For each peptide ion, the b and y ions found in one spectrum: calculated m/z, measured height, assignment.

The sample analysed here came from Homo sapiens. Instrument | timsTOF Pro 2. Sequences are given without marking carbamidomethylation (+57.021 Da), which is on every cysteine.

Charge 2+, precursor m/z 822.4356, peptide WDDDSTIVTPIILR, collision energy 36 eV
532.17 420 b4
611.42 84 y5
619.20 244 b5
712.47 473 y6
811.54 999 y7
833.33 76 b7
924.62 442 y8
932.40 397 b8
1025.67 374 y9
1342.76 450 y12
1457.78 84 y13

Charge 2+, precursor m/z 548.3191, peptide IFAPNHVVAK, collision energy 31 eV
261.16 332 b2
317.22 145 y3
332.20 206 b3
416.29 152 y4
553.35 311 y5
667.39 221 y6
680.35 44 b6
764.44 450 y7
779.42 161 b7
835.48 999 y8
878.49 200 b8
949.53 102 b9
982.55 421 y9

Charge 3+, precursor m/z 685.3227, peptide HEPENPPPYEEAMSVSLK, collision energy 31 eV
267.11 496 b2
347.23 422 y3
401.18 385 b7(2+)
446.30 422 y4
493.20 459 b4
531.24 385 b9(2+)
533.33 703 y5
607.25 962 b5
627.31 577 y11(2+)
660.28 659 b11(2+)
664.37 355 y6
675.83 999 y12(2+)
695.80 355 b12(2+)
704.30 318 b6
724.36 363 y13(2+)
735.41 555 y7
801.35 303 b7
864.45 474 y8
993.49 155 y9
1061.47 266 b9
1350.66 303 y12

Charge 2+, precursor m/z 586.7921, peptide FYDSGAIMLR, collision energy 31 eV
288.20 510 y2
311.14 412 b2
426.17 300 b3
532.33 370 y4
570.22 461 b5
603.36 936 y5
660.39 601 y6
747.42 517 y7
754.34 70 b7
862.45 768 y8
998.47 314 b9
1025.51 999 y9

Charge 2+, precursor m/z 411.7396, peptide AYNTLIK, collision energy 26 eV
235.11 107 b2
260.20 185 y2
373.28 136 y3
450.20 112 b4
474.33 151 y4
563.28 78 b5
588.37 999 y5
676.37 159 b6
751.43 318 y6

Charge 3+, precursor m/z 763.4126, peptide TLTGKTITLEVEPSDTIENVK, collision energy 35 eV
215.14 118 b2
316.19 123 b3
360.22 356 y3
453.23 151 y8(2+)
465.29 113 b9(2+)
489.27 98 y4
501.30 55 b5
501.76 841 y9(2+)
529.81 477 b10(2+)
566.28 168 y10(2+)
579.34 537 b11(2+)
602.35 284 y5
615.81 141 y11(2+)
643.86 238 b12(2+)
680.34 163 y12(2+)
703.40 211 y6
715.43 535 b7
735.91 73 b14(2+)
816.48 168 b8
818.43 178 y7
843.94 68 y15(2+)
905.46 271 y8
929.57 206 b9
958.51 178 y17(2+)
1002.51 999 y9
1022.03 110 b19(2+)
1037.55 125 y19(2+)
1058.61 156 b10
1071.56 186 b20(2+)
1131.55 424 y10
1157.68 216 b11
1230.62 25 y11
1286.72 73 b12
1359.66 153 y12

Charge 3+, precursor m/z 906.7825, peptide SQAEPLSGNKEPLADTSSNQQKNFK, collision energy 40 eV
287.14 427 b3
294.18 562 y2
416.18 562 b4
664.38 271 y5
713.35 456 b7
789.40 999 y14(2+)
819.90 485 b16(2+)
906.48 233 y7
906.93 456 b18(2+)
993.51 485 y8
1003.50 466 y18(2+)
1027.98 669 b20(2+)
1047.02 359 y19(2+)
1103.56 747 y20(2+)
1141.55 495 b11
1152.08 427 y21(2+)
1181.59 330 y10
1216.61 640 y22(2+)
1286.62 223 b24(2+)
1296.62 776 y11
1351.69 116 b13

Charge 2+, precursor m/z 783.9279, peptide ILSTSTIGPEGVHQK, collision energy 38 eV
314.21 250 b3
412.23 287 y3
415.26 75 b4
502.29 331 b5
568.32 462 y5
603.33 81 b6
697.36 69 y6
716.42 300 b7
773.44 412 b8
794.42 418 y7
851.44 999 y8
964.52 144 y9
999.54 331 b10
1056.56 150 b11
1065.57 300 y10
1152.60 281 y11
1155.63 125 b12
1340.68 256 y13

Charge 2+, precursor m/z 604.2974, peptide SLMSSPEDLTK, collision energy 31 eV
248.16 536 y2
332.16 366 b3
361.24 140 y3
419.20 621 b4
506.23 384 b5
605.31 500 y5
702.37 639 y6
789.40 579 y7
876.43 999 y8
960.43 61 b9
1007.47 566 y9
1120.56 445 y10

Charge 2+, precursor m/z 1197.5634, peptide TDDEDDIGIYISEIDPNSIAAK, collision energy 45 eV
289.19 405 y3
576.18 531 b5
700.40 999 y7
804.29 721 b7
815.43 354 y8
861.31 417 b8
974.39 670 b9
1057.55 594 y10
1144.58 746 y11
1420.73 847 y13

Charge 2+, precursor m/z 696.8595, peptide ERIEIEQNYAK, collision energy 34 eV
381.21 400 y3
528.28 814 b4
641.36 742 b5
752.36 999 y6
770.40 314 b6
865.44 856 y7
898.46 628 b7
994.48 143 y8
1012.51 371 b8
1107.57 314 y9
1175.57 143 b9
1246.61 514 b10